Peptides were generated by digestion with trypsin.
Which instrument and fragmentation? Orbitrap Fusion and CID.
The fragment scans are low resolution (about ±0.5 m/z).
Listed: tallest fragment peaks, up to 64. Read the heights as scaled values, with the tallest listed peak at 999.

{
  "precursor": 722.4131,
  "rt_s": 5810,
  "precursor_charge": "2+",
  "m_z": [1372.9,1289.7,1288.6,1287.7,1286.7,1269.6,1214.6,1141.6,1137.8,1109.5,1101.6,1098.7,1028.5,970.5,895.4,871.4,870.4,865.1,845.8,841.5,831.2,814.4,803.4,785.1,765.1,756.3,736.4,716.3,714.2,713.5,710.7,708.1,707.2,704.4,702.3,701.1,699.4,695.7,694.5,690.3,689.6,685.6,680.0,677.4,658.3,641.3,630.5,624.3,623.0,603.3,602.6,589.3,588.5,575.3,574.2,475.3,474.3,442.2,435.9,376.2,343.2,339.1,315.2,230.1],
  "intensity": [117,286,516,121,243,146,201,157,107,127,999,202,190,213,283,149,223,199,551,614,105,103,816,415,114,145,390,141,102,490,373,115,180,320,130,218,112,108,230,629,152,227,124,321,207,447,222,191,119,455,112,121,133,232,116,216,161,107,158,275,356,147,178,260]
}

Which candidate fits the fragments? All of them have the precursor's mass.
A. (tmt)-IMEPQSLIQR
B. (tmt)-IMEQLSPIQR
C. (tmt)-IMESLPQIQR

(C)
b and y ion matches: 9 for A, 10 for B and 12 for C.

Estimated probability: 0.99
Peak labels:
* 315.2 = a1
* 343.2 = b1
* 474.3 = b2
* 575.3 = a3
* 603.3 = b3
* 624.3 = y5-NH3
* 641.3 = y5
* 690.3 = b4
* 713.5 = prec-H2O(2+)
* 803.4 = b5
* 841.5 = y7
* 970.5 = y8
* 1028.5 = b7
* 1101.6 = y9
* 1141.6 = b8
* 1269.6 = b9